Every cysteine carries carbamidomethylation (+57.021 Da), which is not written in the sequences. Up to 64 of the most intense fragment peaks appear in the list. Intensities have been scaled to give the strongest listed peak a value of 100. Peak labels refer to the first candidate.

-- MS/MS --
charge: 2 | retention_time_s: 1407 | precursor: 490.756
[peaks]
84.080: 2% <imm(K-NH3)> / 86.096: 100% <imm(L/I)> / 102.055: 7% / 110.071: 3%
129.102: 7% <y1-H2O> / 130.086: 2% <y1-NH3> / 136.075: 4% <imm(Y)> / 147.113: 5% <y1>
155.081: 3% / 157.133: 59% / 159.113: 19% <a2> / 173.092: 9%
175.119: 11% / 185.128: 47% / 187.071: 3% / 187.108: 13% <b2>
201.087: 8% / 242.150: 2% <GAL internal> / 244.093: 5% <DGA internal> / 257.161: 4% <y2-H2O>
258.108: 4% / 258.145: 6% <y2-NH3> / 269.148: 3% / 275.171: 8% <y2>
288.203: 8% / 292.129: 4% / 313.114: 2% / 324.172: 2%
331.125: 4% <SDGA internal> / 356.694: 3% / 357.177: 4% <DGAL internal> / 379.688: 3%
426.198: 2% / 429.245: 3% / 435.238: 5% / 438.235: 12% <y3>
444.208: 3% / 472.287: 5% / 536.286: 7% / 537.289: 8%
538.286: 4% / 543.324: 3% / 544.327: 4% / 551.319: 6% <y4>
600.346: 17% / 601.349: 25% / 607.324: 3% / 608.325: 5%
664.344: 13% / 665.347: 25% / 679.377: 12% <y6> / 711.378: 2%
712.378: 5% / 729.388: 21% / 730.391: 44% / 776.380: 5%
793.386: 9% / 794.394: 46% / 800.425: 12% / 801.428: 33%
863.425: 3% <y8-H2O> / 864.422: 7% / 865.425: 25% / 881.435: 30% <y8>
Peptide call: VSDGALYQK (confidence 99%)
PTMs: none
Intensity explained: 32%
Cleavages seen: 7 of 8
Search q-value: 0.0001
Apparently also in the isolation window: IAEGATM(ox)IR, 2+, precursor 489.26. Ions: y1 175.119, b2 185.128, y2 288.203, y3 435.238, y4 536.286, y5 607.324, y6 664.344, y7 793.386, y8 864.422

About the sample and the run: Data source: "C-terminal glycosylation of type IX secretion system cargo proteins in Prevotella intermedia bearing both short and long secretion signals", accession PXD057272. The sample derives from Prevotella intermedia ATCC 25611 = DSM 20706. Sample details: strain: ATCC 25611; medium: brain-heart infusion and tryptic soy broth with hemin, vitamin K and cysteine; time: 24 h growth. The digesting enzyme was trypsin. The mass spectrometer used for acquisition was Orbitrap Fusion Lumos.